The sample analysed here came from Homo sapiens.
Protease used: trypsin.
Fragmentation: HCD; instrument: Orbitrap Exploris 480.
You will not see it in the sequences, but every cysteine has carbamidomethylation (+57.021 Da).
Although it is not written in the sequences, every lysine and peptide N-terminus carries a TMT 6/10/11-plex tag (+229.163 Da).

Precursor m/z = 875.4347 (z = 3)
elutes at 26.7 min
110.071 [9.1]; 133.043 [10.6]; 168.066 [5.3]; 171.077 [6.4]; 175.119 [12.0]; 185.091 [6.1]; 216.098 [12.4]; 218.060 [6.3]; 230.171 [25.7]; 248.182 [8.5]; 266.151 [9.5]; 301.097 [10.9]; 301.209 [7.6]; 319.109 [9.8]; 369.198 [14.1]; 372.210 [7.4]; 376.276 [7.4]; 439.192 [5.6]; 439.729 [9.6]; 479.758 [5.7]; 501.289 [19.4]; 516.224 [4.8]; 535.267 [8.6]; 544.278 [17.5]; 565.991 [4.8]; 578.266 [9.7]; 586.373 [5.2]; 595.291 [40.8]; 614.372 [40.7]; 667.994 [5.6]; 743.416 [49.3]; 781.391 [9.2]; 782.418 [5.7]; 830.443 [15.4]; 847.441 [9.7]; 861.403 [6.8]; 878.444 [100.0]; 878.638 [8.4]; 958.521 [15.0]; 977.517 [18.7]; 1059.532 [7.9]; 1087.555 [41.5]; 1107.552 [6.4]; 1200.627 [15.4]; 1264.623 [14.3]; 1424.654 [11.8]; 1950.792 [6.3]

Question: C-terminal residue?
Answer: R, that is, arginine.

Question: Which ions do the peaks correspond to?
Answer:
110.071 immonium H
133.043 immonium C(cam)
175.119 y1
185.091 internal-PS
216.098 internal-SQ
218.060 internal-CG
230.171 whole tag
301.097 internal-CGT-H2O
301.209 b1
319.109 internal-CGT
369.198 y3
439.729 y8²⁺
501.289 b3
578.266 y5-NH3
586.373 a4
595.291 y5
614.372 b4
743.416 b5
781.391 y7
830.443 b6
878.444 y8
958.521 b7
977.517 y9
1087.555 b8
1200.627 b9
1264.623 y12
1424.654 y13

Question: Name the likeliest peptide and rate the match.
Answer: AEALESQELCGTEVPSVPEHGR
Estimated confidence: 0.99

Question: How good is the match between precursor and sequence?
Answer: With a calculated m/z of 875.4323, the error comes to +2.7 ppm.

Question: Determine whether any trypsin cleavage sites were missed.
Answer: No site was missed.

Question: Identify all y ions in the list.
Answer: y1, y3, y5, y7, y8, y9, y12 and y13.

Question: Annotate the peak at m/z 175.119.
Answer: m/z 175.119 = y1; the last residue (R), charge 1+.